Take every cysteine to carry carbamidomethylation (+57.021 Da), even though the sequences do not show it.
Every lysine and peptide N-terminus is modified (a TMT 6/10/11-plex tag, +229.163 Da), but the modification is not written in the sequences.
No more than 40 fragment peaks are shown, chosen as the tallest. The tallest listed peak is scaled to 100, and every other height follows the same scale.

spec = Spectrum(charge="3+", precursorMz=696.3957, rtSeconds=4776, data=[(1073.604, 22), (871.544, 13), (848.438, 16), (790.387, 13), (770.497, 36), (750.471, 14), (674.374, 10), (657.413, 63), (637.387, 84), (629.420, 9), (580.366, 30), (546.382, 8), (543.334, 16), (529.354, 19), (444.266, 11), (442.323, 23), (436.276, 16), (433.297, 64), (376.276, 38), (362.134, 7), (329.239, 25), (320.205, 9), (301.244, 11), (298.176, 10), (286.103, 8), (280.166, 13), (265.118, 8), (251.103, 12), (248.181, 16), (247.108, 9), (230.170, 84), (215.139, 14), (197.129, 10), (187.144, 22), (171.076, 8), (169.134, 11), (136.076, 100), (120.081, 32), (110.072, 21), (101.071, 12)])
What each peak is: imm(Q) = 101.07, imm(F) = 120.08, imm(Y) = 136.08, internal LT-CO = 187.14, internal LT-H2O = 197.13, internal LT = 215.14, tag ion = 230.17, internal YT-H2O = 247.11, internal YT = 265.12, a1 = 301.24, b1 = 329.24, y1 = 376.28, y2 = 433.30, b2 = 442.32, b3 = 529.35, y3 = 580.37, a4 = 629.42, y4 = 637.39, b4 = 657.41, y5 = 750.47, b5 = 770.50, b6 = 871.54, b8 = 1073.60
Plausible peptides:
1. VLSQLTSDYTIGFGK, 0.99
Molecular formula: C90[13C]8H157N19[15N]2O28
Monoisotopic mass: 2086.1716 Da
Precursor mass error: -3.0 ppm
Intensity explained: 78%
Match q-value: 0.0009
Protein match: Integrin beta-4 (ITGB4, P16144)
Taxon: Homo sapiens
Observed mass: 2086.165 Da
Residues whose order the peaks leave open: S7-D8, Y9-T10

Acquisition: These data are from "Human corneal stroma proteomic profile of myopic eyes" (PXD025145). Organism of origin: Homo sapiens. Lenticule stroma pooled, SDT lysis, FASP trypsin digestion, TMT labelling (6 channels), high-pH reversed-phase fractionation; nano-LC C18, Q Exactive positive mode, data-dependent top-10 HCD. Recorded for this sample: run type: fraction series; material: corneal stroma tissue (surgical lenticule); clinical group: myopia; tmt channels: low myopia (3 pools) and high myopia (3 pools); fraction: fraction 14. Proteolytic enzyme: trypsin. Acquisition details: instrument Q Exactive, fragmentation HCD.